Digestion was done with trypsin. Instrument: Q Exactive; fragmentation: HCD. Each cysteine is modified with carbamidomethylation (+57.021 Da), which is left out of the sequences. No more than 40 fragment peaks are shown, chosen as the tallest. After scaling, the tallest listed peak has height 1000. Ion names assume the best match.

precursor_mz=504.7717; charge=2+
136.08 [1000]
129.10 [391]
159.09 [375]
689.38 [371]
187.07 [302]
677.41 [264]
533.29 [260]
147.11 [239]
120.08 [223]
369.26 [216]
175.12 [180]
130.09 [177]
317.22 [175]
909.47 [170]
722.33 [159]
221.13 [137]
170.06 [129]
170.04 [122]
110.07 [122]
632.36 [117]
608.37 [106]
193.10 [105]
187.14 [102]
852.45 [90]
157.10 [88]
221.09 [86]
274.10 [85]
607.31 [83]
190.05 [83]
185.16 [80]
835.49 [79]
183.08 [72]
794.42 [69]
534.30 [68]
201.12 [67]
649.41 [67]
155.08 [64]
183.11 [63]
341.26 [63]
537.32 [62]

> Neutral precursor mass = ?
It comes to 1007.529 Da, via (m/z − 1.00728) × 2.

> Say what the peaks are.
- immonium Y, 136.08
- a2, 129.10
- y7, 689.38
- int EG, 187.07
- y5, 533.29
- y1, 147.11
- y1-NH3, 130.09
- y3, 317.22
- y9, 909.47
- y6, 632.36
- int GY-CO, 193.10
- y8, 852.45
- b2, 157.10
- int GY, 221.09
- int SEG, 274.10

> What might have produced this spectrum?
- VGYGVSEGLK: 99%

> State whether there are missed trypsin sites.
None.